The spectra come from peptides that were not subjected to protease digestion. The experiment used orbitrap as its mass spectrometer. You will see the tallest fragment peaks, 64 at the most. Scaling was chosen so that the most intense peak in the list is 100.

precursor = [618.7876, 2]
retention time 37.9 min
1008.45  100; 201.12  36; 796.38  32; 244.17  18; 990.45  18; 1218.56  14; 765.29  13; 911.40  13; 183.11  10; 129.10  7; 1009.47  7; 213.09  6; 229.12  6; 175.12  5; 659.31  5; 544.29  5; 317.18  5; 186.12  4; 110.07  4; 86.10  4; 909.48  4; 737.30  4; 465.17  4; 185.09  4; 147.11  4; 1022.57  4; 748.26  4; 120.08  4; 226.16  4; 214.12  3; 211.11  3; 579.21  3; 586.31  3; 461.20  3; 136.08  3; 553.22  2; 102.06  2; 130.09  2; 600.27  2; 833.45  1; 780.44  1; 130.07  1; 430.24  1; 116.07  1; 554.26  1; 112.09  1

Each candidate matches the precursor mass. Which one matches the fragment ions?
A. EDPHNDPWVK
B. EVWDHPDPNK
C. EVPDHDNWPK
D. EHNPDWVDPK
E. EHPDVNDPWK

Choice C, EVPDHDNWPK.

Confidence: 99%
Explained peaks:
  147.11 y1+
  244.17 y2+
  430.24 y3+
  544.29 y4+
  659.31 y5+
  796.38 y6+
  911.40 y7+
  1008.45 y8+
  554.26 y9++
  229.12 b2+
  129.10 y1-H2O+
  130.09 y1-NH3+
  226.16 y2-H2O+
  990.45 y8-H2O+
  211.11 b2-H2O+
  102.06 a1+
  201.12 a2+
  185.09 PD-CO internal
  213.09 PD internal
  465.17 PDHD internal
  553.22 HDNW internal
  579.21 PDHDN internal
  765.29 PDHDNW internal
  110.07 imm H